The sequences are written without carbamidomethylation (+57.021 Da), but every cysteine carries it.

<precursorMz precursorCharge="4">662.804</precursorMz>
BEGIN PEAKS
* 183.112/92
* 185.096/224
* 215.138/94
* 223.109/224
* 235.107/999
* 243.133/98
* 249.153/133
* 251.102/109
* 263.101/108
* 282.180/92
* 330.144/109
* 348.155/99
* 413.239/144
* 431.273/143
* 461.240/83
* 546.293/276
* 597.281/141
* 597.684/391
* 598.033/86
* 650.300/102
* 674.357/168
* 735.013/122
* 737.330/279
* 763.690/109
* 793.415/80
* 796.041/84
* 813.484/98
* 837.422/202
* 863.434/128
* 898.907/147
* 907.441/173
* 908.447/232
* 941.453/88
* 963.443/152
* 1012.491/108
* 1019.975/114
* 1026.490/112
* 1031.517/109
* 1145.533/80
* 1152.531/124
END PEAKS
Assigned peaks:
y(3) 431.273
y(4) 546.293
y(5) 674.357
y(6) 837.422
y(7) 908.447
y(9) 1152.531
y(14)(2+) 898.907
y(15)(2+) 963.443
y(16)(2+) 1019.975
y(18)(3+) 763.690
y(19)(3+) 796.041
y(19)(4+) 597.281
b(2) 263.101
a(2) 235.107
int(LE-CO) 215.138
int(SY-CO) 223.109
int(LE) 243.133
int(SY) 251.102
int(PSY-H2O) 330.144
int(PSY) 348.155
int(PSYL) 461.240
Leading candidate: DFPSYLECQEKVDEAYQDQKR, probability 0.99
Mods: only the fixed ones
Monoisotopic mass: 2647.1860 Da
Explained intensity: 59%
Residues whose order the peaks leave open: D1-F2, S4-Y5, C8-V12, D13-E14, Q19-R21

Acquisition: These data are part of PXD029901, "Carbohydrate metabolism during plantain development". Organism(s): Musa AAB Group. Recorded for this sample: material: fruit pulp; extract: phenol extraction, ammonium acetate precipitation, tryptic digest. The digest was prepared with trypsin. What were the spectra measured on? Q Exactive.